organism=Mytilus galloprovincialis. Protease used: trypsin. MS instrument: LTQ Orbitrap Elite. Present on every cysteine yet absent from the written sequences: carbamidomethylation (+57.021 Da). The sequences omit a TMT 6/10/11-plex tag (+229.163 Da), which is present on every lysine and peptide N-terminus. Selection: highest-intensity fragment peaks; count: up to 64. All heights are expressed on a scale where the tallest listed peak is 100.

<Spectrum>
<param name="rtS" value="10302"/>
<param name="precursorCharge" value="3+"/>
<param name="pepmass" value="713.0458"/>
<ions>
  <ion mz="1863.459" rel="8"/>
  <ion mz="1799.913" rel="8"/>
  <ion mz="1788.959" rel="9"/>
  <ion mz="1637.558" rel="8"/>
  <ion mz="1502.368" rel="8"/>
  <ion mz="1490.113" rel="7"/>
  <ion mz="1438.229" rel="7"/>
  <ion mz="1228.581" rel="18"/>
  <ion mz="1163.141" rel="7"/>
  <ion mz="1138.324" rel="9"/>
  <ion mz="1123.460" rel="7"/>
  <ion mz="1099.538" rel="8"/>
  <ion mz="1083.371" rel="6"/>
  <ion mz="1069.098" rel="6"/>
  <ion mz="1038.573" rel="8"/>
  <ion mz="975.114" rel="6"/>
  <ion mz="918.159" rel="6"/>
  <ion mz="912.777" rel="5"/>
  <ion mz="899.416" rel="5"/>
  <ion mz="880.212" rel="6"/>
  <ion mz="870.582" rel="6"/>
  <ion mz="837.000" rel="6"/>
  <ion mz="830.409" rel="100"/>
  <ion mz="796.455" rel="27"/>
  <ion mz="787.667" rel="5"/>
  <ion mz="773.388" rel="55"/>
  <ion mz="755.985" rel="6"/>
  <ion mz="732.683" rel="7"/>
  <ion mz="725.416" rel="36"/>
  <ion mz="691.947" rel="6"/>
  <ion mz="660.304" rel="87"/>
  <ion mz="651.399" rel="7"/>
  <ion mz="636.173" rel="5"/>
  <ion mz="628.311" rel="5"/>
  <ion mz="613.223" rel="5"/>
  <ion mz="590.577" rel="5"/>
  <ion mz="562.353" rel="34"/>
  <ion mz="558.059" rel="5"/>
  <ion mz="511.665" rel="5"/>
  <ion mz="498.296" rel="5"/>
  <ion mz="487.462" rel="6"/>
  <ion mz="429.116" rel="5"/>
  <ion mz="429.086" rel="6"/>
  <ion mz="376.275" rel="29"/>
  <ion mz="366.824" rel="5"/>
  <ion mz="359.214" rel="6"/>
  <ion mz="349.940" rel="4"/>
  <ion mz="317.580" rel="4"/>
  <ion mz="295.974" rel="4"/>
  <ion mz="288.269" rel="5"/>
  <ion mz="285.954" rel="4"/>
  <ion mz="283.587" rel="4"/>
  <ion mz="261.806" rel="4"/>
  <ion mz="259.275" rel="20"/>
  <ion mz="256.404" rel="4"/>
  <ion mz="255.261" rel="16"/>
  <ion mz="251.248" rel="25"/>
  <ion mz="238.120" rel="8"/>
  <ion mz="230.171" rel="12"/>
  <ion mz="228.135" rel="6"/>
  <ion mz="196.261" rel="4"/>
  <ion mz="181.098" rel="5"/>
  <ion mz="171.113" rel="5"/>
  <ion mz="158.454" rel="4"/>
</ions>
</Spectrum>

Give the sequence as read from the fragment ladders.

At charge 3+, a precursor m/z of 713.0458 gives a neutral mass of 2136.116 Da.

From the C-terminus, the y series, with water plus one proton (19.018) as its origin:
y1 376.275: +357.257 = K(+229.16)
y2 562.353: +186.078 = W
y3 725.416: +163.063 = Y
y4 796.455: +71.039 = A
y6 1038.573: +242.118 = maybe E + L/I, or N + Q; order not shown
From the last y ion to the whole peptide (MH+): 1098.55 = a gap, not read here

b-ion ladder, read starting at the N-terminus, from a single proton (1.007):
b1 359.214: +358.207 = E with the terminal +229.16
b ion 660.304: +301.090 = maybe D + W; order not shown
b ion 773.388: +113.084 = L/I
b ion 830.409: +57.021 = G
b ion 1099.538: +269.129 = a gap, not read here
b ion 1228.581: +129.043 = E

Given the precursor mass, the b ion at 1228.581 and the y ion at 796.455 break bonds that are 113.09 apart: L/I

So far the sequence reads E{301.090}LG{269.129}ELAYWK, with masses in place of the unread parts. Any L could be I.

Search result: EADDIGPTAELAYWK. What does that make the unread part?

301.090 = ADD (calculated 301.091)
269.129 = PTA (calculated 269.138)
Calculated mass 2136.114 Da; observed 2136.116 Da.

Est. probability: 99%
Matched peaks: int IG at 171.113 | tag ion at 230.171 | b1 at 359.214 | y1 at 376.275 | y2 at 562.353 | b4 at 660.304 | y3 at 725.416 | b5 at 773.388 | y4 at 796.455 | b6 at 830.409 | y6 at 1038.573 | b9 at 1099.538 | b10 at 1228.581